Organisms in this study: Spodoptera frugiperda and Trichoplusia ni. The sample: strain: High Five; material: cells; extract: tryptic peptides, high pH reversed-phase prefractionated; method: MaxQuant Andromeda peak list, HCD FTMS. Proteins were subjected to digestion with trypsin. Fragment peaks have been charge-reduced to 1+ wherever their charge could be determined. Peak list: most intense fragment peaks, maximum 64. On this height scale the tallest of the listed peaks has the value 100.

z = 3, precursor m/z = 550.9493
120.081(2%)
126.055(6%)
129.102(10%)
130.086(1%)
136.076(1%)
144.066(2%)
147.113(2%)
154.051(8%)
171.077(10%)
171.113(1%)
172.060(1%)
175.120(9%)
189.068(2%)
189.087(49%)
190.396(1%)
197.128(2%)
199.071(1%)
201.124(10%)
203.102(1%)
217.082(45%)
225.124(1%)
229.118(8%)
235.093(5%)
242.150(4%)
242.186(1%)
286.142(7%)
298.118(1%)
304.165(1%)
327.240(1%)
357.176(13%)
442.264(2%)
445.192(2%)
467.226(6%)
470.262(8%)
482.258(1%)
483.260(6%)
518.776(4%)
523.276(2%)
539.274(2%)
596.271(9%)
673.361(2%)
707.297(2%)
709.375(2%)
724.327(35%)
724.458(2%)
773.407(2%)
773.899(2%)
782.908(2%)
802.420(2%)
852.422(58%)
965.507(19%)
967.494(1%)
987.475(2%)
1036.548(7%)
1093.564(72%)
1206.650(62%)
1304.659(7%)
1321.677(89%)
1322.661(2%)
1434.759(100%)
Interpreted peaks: [(175.120, "y1 +R"), (304.165, "y2 +E"), (467.226, "y3 +Y"), (596.271, "y4 +E"), (724.327, "y5 +Q"), (852.422, "y6 +K"), (965.507, "y7 +I"), (483.260, "y7^2"), (1036.548, "y8 +A"), (518.776, "y8^2"), (1093.564, "y9 +G"), (1206.650, "y10 +L"), (1321.677, "y11 +D"), (1434.759, "y12 +I"), (217.082, "b2 +SE"), (445.192, "b4 +ID"), (707.297, "y5-NH3"), (1304.659, "y11-NH3"), (709.375, "y12-NH3^2"), (773.407, "y13-H2O^2"), (773.899, "y13-NH3^2"), (199.071, "b2-H2O"), (189.087, "a2"), (171.113, "internal-LG"), (201.124, "internal-ID-CO"), (229.118, "internal-ID"), (242.150, "internal-LGA"), (242.186, "internal-IK"), (286.142, "internal-DLG"), (357.176, "internal-DLGA"), (136.076, "imm(Y)")]
Interpretation: SEIDLGAIKQEYER
Chance of being right: 99%
Modified residues: none; Molecular formula: C71H115N19O26; Mass error: +0.0 ppm; Share of listed intensity explained: 88%; Cleavages seen: 12 of 13; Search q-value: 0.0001; Protein's organism: Trichoplusia ni